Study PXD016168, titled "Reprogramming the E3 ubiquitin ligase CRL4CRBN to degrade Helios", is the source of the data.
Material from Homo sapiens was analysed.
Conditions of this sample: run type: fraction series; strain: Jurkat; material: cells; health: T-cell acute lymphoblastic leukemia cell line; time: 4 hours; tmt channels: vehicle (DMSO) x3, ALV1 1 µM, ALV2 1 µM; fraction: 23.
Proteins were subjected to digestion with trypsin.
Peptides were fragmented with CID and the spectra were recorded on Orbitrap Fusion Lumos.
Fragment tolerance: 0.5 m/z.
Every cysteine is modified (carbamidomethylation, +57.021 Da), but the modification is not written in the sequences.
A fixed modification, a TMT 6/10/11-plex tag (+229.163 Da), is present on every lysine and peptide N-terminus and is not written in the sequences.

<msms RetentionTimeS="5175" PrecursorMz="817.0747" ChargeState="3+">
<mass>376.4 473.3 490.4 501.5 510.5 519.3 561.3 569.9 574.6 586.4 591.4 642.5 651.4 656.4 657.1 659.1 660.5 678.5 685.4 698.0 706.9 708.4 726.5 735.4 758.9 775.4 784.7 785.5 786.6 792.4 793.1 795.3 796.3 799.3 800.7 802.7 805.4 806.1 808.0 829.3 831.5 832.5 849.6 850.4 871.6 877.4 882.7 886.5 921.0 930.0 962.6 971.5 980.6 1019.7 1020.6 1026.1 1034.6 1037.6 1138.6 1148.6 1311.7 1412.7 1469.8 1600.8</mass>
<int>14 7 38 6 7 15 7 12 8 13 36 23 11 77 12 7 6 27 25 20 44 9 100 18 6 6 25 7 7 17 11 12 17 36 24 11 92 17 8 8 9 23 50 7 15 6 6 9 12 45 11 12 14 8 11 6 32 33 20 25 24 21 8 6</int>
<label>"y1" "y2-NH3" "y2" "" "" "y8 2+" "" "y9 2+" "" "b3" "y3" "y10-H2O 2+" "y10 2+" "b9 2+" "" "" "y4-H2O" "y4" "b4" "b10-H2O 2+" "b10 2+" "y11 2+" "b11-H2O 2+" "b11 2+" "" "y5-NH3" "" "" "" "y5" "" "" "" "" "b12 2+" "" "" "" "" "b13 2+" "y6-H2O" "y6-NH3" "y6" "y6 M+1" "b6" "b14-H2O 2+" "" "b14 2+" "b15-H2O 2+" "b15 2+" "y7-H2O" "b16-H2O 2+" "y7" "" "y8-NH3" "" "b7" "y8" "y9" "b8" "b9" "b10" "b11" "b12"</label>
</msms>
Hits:
  EVQVEGYNYTGMGNSTNK	secure, 99%
Mods: only the fixed ones | Cleavages seen: 14 of 17 | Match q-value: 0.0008 | Protein's organism: Homo sapiens | Precursor neutral mass: 2448.202 Da | Specificity: one end was not made by the enzyme | Residues whose order the peaks leave open: E1-Q3, E5-G6